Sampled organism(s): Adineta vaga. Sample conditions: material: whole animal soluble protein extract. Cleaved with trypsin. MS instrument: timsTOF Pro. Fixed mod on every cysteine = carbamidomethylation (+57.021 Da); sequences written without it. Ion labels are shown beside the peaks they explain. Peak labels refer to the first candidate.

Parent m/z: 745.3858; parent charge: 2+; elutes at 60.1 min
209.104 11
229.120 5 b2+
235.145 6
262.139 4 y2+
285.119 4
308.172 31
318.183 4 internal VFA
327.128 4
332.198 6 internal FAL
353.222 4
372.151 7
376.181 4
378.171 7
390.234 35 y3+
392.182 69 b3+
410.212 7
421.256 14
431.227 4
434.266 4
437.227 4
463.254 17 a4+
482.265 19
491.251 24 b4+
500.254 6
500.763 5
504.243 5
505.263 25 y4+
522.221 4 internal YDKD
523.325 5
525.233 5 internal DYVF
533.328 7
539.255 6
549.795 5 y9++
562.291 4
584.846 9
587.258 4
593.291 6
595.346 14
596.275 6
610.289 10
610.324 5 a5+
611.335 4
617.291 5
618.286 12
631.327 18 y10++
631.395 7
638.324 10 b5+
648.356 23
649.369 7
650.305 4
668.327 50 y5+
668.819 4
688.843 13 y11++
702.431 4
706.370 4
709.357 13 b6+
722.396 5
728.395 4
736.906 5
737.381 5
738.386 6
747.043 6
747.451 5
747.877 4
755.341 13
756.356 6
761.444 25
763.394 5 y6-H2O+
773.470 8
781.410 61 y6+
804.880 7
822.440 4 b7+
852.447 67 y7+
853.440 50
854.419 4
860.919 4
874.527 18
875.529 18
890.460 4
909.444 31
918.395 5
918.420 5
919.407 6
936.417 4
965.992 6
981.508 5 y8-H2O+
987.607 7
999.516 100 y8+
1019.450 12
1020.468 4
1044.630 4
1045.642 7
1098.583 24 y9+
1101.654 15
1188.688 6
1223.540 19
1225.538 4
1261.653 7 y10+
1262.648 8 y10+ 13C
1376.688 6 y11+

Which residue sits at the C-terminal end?
Lysine [K].

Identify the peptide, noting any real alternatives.
LDYVFALYDKDK - 99%

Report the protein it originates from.
EF-hand domain-containing protein (EDS130_LOCUS28581, A0A815AW37, Adineta ricciae), residues 105 to 116; number of other genes with the same peptide: 2.

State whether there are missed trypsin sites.
Cleavage did not occur after K10; the total is 1.

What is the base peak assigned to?
m/z 999.516 = y8+; the last 8 residues (FALYDKDK), charge 1+.

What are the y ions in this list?
y2, y3, y4, y5, y6, y7, y8, y9, y10 and y11.